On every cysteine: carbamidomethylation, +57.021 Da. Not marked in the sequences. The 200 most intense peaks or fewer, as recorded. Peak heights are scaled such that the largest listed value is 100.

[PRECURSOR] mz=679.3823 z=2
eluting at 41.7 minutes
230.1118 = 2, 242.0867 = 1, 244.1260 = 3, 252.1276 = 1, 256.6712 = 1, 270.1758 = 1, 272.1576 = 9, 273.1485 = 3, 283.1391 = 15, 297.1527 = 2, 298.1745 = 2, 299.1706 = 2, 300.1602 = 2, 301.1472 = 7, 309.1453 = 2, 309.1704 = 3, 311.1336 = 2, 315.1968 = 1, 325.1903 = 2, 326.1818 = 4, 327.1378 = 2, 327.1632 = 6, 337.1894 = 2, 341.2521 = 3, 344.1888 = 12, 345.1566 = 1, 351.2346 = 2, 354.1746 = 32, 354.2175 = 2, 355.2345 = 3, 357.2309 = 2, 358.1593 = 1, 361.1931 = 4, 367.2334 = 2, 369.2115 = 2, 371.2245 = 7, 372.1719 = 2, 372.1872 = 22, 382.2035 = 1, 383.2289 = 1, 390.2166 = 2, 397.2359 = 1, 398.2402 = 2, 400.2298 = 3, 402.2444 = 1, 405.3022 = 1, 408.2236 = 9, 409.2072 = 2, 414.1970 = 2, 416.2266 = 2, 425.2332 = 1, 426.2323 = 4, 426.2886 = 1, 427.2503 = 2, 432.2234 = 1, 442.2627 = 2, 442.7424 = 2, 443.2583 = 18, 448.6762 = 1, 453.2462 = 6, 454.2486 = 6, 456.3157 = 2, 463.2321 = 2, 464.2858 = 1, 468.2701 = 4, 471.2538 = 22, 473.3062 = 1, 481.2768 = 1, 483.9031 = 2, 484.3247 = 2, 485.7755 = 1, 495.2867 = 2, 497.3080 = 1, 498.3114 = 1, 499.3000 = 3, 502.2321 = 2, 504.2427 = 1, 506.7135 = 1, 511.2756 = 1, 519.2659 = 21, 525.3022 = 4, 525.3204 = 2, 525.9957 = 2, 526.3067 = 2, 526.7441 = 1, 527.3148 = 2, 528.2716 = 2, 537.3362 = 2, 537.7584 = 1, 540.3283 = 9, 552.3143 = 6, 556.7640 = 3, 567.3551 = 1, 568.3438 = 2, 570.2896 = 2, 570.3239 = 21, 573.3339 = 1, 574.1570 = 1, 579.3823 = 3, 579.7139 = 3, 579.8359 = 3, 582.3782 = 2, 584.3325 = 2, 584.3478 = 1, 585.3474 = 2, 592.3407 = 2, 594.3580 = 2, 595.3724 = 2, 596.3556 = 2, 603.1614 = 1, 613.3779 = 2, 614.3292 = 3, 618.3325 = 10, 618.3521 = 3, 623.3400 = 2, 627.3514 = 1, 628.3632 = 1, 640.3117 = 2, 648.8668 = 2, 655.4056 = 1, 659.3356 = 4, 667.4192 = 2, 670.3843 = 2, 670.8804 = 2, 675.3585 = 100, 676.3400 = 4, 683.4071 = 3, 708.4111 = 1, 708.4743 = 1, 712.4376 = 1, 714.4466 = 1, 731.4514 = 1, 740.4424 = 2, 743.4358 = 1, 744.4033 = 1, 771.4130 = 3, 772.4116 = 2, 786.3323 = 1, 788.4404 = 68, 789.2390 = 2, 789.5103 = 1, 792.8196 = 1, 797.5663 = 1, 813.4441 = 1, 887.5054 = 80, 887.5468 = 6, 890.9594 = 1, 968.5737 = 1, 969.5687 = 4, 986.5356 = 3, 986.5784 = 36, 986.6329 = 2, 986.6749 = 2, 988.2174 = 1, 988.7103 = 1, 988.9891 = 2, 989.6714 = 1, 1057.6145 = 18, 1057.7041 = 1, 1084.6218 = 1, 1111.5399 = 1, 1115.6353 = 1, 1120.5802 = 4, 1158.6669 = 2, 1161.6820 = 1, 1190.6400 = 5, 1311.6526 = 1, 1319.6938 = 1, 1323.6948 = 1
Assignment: AGATAVVIGVSAWR - confident
Formula: C61H100N18O17; Monoisotopic mass: 1356.7514 Da; Explained intensity: 65%; Protein match: Copper resistance protein B (CCNA_01016, A0A0H3C699); Protein positions: 289-302; Species: Caulobacter vibrioides; Observed mass: 1356.750 Da; Order not fixed by the main ion series: A1-A3, S11-A12, W13-R14
Peak assignments: 675.3585: y6, 887.5054: y8, 788.4404: y7, 986.5784: y9, 354.1746: b5-H2O, 471.2538: b6, 372.1872: b5, 519.2659: y4, 570.3239: b7, 1057.6145: y10, 443.2583: a6, 283.1391: b4-H2O, 618.3325: y5, 272.1576: TAV internal, 301.1472: b4, 453.2462: b6-H2O, 552.3143: b7-H2O, 361.1931: y2, 969.5687: y9-NH3, 579.8359: y11^2, 683.4071: b8, 771.4130: y7-NH3, 772.4116: y7-NH3 iso1, 230.1118: GAT internal, 670.3843: prec-H2O^2, 1158.6669: y11, 740.4424: b9, 670.8804: prec-H2O^2 iso1, 502.2321: y4-NH3, 345.1566: SAW internal, 712.4376: a9, 968.5737: y9-H2O

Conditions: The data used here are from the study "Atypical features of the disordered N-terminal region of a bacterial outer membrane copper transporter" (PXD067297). In terms of species, the sample is from Caulobacter vibrioides NA1000. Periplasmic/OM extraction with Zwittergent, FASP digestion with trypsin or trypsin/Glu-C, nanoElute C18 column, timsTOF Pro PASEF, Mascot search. Sample conditions: strain: NA1000; medium: PYE. The digest was prepared with trypsin. Acquisition was done on timsTOF Pro.